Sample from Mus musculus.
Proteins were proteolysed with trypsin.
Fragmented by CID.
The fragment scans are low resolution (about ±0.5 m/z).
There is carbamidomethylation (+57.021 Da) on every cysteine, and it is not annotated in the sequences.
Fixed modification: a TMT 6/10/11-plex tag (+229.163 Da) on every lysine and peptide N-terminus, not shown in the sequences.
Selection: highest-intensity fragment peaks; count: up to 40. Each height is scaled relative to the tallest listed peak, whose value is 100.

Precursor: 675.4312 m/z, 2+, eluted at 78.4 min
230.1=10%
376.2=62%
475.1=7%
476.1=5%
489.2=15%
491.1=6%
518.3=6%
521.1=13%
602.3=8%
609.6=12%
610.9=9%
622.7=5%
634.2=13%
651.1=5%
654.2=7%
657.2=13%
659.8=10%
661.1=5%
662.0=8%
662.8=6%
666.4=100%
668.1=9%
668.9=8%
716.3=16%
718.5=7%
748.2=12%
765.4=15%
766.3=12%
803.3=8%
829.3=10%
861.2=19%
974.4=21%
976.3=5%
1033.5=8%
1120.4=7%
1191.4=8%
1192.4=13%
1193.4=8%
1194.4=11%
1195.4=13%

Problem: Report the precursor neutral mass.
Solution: A neutral mass of 1348.848 Da follows from (m/z − 1.00728) × 2.

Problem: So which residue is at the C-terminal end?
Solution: Lysine, symbol K.

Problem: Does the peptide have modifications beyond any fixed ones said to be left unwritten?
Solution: No reportable modification.

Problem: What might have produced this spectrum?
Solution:
1. SGFLNLIK [99%]

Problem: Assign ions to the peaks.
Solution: 376.2 (y1), 489.2 (y2), 602.3 (y3), 716.3 (y4), 829.3 (y5), 1033.5 (y7), 521.1 (b3), 634.2 (b4), 748.2 (b5), 861.2 (b6), 974.4 (b7), 666.4 (prec-H2O^2+)

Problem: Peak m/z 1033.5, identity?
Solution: Peak at m/z 1033.5, assigned y7: the last 7 residues (GFLNLIK), charge 1+.

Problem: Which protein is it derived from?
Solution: F-actin-uncapping protein LRRC16A (Carmil1, Q6EDY6), residues 1070 to 1077.

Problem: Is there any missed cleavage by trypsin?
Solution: No missed sites.